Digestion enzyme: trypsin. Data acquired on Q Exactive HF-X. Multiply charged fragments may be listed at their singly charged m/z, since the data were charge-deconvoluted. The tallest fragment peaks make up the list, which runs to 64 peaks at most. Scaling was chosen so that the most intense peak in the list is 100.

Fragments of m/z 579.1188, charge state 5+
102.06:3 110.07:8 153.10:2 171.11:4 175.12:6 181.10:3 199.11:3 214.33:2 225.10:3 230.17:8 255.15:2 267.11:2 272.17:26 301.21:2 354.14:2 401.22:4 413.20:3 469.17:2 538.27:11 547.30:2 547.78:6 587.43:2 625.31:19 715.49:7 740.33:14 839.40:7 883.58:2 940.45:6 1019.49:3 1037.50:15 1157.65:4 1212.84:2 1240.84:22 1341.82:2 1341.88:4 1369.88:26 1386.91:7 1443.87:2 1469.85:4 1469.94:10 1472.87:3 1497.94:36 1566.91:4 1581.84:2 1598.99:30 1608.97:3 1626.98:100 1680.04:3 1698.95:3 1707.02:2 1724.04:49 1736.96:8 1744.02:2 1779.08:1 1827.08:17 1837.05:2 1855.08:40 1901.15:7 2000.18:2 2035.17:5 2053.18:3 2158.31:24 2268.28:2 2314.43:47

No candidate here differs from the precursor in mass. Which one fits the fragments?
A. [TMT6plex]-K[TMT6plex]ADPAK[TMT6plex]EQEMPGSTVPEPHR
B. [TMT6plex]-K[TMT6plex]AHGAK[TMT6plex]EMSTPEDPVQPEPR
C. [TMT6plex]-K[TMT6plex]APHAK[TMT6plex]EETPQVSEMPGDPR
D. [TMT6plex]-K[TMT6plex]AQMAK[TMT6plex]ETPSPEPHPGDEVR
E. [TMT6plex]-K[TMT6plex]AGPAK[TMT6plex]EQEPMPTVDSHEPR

Result: E, [TMT6plex]-K[TMT6plex]AGPAK[TMT6plex]EQEPMPTVDSHEPR. In terms of matched b and y ions, the counts are 3 for A, 4 for B, 3 for C, 2 for D and 19 for E.

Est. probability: 99%
Peaks accounted for:
| m/z | ion |
|---|---|
| 102.06 | immonium E |
| 110.07 | immonium H |
| 171.11 | PT-CO internal |
| 175.12 | y1 |
| 181.10 | PT-H2O internal |
| 199.11 | PT internal |
| 225.10 | SH internal |
| 230.17 | whole tag |
| 255.15 | y2-NH3 |
| 267.11 | HE internal |
| 272.17 | y2 |
| 354.14 | SHE internal |
| 401.22 | y3 |
| 413.20 | PTVD internal |
| 469.17 | DSHE internal |
| 538.27 | y4 |
| 587.43 | b1 |
| 625.31 | y5 |
| 715.49 | b3 |
| 740.33 | y6 |
| 839.40 | y7 |
| 883.58 | b5 |
| 940.45 | y8 |
| 1019.49 | y9-H2O |
| 1037.50 | y9 |
| 1212.84 | a6 |
| 1240.84 | b6 |
| 1341.88 | a7 |
| 1369.88 | b7 |
| 1469.94 | a8 |
| 1497.94 | b8 |
| 1598.99 | a9 |
| 1608.97 | b9-H2O |
| 1626.98 | b9 |
| 1707.02 | b10-NH3 |
| 1724.04 | b10 |
| 1827.08 | a11 |
| 1837.05 | b11-H2O |
| 1855.08 | b11 |
| 2035.17 | b13-H2O |
| 2053.18 | b13 |